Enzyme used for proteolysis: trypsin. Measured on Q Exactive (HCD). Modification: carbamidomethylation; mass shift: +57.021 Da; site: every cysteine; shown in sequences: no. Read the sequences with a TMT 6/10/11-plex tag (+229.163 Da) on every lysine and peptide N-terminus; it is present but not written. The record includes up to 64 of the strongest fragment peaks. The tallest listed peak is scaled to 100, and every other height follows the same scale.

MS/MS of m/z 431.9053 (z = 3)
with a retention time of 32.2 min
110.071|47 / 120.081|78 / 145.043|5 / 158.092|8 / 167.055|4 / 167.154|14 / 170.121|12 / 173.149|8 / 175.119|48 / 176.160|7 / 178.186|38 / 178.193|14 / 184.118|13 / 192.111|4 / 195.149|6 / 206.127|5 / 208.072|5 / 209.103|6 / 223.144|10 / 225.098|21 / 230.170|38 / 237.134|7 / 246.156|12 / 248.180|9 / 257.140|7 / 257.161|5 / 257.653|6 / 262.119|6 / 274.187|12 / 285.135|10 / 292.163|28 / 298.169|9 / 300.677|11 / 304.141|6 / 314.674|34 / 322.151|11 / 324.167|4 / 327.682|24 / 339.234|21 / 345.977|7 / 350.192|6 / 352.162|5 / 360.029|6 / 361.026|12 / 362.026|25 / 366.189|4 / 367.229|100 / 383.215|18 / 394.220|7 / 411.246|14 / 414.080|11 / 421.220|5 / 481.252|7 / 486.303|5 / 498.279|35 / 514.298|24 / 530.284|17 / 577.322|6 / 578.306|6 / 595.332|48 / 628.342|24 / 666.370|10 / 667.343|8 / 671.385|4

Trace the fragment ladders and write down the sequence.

Precursor record: m/z 431.9053 | charge 3+ | neutral mass 1292.694 Da.

Starting from water plus a proton (19.018), the y series reads from the C-terminus:
y1 175.119: +156.101 = R
y2 274.187: +99.068 = V
y3 411.246: +137.059 = H
y4 498.279: +87.033 = S
y5 595.332: +97.053 = P
y6 666.370: +71.038 = A
MH+ - last y ion: 627.33 = a gap (residues unknown)

b-ion series, N-terminus onward, starting at 1.007 (a proton):
b1 367.229: +366.222 = H with the terminal +229.16
b2 514.298: +147.069 = F
b3 628.342: +114.044 = N

With a calculated mass of 1292.694 Da, HFNAPSHVR is the matched peptide.

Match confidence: 99%
Peak labels:
y1	175.119
y2	274.187
y3	411.246
y3++	206.127
y4	498.279
y5	595.332
y5++	298.169
y6	666.370
b1	367.229
b1++	184.118
b2	514.298
b2++	257.653
b3	628.342
b3++	314.674
b4++	350.192
y1-NH3	158.092
y2-NH3	257.161
y3-NH3	394.220
y4-NH3	481.252
y5-H2O	577.322
y5-NH3	578.306
a1	339.234
a2	486.303
internal-SH	225.098
internal-HV	237.134
internal-FN	262.119
internal-PSH-H2O	304.141
internal-PSH	322.151
internal-SHV	324.167
internal-PSHV	421.220
imm(H)	110.071
imm(F)	120.081
whole tag	230.170